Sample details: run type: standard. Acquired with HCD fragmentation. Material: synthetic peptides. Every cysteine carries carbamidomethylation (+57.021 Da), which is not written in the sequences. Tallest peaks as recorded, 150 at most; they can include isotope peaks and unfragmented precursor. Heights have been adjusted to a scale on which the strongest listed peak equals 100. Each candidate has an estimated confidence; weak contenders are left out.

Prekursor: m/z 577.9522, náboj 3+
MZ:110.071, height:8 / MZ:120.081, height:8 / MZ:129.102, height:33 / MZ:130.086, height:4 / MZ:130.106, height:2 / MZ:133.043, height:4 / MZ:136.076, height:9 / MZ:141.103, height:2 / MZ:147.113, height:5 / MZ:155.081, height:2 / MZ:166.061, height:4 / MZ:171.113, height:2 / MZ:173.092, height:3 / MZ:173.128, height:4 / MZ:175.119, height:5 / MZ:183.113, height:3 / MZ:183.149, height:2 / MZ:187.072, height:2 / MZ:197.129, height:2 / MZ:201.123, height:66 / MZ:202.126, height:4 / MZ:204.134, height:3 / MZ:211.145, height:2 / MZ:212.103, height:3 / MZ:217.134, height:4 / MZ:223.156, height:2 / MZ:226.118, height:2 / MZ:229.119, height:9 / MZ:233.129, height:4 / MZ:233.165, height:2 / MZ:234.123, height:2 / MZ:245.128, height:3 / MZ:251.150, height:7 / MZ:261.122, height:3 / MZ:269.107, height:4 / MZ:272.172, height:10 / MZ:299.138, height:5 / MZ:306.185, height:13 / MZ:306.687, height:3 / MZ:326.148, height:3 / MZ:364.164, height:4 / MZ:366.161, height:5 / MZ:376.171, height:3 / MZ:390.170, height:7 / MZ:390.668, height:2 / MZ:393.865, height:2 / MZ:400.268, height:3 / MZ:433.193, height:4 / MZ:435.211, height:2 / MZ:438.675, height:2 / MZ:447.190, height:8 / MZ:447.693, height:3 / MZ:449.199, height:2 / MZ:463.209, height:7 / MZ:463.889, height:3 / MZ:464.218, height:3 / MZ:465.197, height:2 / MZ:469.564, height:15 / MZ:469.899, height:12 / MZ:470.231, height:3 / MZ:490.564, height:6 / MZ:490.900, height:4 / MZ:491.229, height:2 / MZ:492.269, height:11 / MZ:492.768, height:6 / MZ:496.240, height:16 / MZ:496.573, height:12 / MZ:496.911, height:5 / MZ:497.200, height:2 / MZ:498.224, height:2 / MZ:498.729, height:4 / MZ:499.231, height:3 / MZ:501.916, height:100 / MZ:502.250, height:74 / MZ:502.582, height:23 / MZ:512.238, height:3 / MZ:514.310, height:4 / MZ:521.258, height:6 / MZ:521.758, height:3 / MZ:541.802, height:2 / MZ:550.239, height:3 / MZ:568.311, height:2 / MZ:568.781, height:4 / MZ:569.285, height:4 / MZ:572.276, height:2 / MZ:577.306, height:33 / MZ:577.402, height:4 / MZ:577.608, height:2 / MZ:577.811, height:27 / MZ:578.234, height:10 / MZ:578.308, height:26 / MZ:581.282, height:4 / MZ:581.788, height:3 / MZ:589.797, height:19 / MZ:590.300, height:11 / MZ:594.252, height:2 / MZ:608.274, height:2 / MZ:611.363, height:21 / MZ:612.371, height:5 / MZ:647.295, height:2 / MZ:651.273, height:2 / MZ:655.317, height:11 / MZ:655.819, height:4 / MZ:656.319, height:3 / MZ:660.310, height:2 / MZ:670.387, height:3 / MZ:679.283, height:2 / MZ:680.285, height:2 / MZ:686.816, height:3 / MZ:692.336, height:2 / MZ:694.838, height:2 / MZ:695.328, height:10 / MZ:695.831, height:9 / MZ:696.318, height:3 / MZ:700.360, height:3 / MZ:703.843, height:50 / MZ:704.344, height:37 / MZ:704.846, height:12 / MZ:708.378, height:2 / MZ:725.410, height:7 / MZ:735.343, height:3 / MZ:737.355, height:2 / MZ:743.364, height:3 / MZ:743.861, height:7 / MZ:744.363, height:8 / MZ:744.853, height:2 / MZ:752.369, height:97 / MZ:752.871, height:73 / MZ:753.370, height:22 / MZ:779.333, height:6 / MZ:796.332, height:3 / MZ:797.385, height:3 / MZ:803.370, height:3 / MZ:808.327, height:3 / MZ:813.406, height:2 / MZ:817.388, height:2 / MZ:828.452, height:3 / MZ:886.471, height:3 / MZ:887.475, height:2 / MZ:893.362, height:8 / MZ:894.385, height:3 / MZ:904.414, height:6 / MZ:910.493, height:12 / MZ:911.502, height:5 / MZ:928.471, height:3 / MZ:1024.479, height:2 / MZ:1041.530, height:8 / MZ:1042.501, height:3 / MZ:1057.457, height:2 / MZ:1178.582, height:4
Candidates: {"DLPPMHMGQNPNKPR": 0.99}
Modified residues: none | Formula: C73H118N24O21S2 | Matched intensity: 64% | Backbone bonds with an ion: 12 of 14 | Observed mass: 1730.835 Da
Peak labels:
110.071,imm. H
175.119,y1
183.149,int LP-CO
201.123,a2
202.126,a2 isotope
211.145,int LP
212.103,int NP
229.119,b2
269.107,int MH
272.172,y2
306.185,y5++
306.687,y5++ isotope
326.148,int NPN
366.161,int PMH
400.268,y3
463.209,int PPMH
469.564,y12+++
469.899,y12+++ isotope
470.231,y12+++ 2nd isotope
497.200,int PMHM
501.916,y13+++
502.250,y13+++ isotope
502.582,y13+++ 2nd isotope
514.310,y4
572.276,parent-NH3+++
581.282,y10-NH3++
581.788,y10-NH3++ isotope
589.797,y10++
590.300,y10++ isotope
594.252,int PPMHM
611.363,y5
612.371,y5 isotope
651.273,int PPMHMG
655.317,y11++
655.819,y11++ isotope
656.319,y11++ 2nd isotope
695.328,y12-NH3++
695.831,y12-NH3++ isotope
703.843,y12++
704.344,y12++ isotope
704.846,y12++ 2nd isotope
708.378,y6-NH3
725.410,y6
743.861,y13-NH3++
744.363,y13-NH3++ isotope
752.369,y13++
752.871,y13++ isotope
753.370,y13++ 2nd isotope
910.493,y8
911.502,y8 isotope
1041.530,y9
1178.582,y10